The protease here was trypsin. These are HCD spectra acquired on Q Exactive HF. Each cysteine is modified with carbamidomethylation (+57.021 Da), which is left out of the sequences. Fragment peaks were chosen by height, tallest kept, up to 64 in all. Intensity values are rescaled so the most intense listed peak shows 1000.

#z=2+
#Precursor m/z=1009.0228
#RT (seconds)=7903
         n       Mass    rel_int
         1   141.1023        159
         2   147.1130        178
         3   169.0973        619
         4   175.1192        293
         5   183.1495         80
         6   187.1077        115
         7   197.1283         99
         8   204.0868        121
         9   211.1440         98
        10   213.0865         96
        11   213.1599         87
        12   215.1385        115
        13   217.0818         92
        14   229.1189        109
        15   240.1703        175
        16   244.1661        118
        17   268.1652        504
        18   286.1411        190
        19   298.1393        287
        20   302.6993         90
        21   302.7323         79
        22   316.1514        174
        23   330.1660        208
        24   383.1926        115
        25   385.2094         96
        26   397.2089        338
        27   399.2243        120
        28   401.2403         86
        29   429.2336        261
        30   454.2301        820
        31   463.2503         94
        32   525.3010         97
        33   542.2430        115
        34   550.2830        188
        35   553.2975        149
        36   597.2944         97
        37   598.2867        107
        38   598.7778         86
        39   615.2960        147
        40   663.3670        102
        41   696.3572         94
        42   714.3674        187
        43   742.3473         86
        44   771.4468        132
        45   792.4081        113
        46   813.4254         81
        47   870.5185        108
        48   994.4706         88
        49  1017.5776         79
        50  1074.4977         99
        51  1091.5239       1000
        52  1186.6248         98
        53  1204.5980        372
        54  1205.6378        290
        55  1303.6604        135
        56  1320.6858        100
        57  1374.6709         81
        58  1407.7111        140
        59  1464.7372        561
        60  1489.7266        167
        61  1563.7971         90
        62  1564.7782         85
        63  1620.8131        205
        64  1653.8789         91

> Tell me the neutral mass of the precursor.
First m/z − 1.00728, then × 2: 2016.031 Da.

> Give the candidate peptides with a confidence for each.
VSELVDAVIPSDELSNTTK 99%

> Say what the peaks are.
{"y1": 147.1130, "b2-H2O": 169.0973, "b2": 187.1077, "int VDA": 286.1411, "b3-H2O": 298.1393, "b3": 316.1514, "int SEL": 330.1660, "int VDAV": 385.2094, "int LVDA": 399.2243, "a4": 401.2403, "b4": 429.2336, "y4": 463.2503, "int PSDEL": 542.2430, "y5": 550.2830, "y6": 663.3670, "b7-H2O": 696.3572, "b7": 714.3674, "y7": 792.4081, "b8": 813.4254, "y9": 994.4706, "y10-NH3": 1074.4977, "y10": 1091.5239, "y11": 1204.5980, "y12": 1303.6604, "y14": 1489.7266}

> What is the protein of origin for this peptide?
Protein npp-24 (npp-24, Q09372, Caenorhabditis elegans), residues 356 to 374.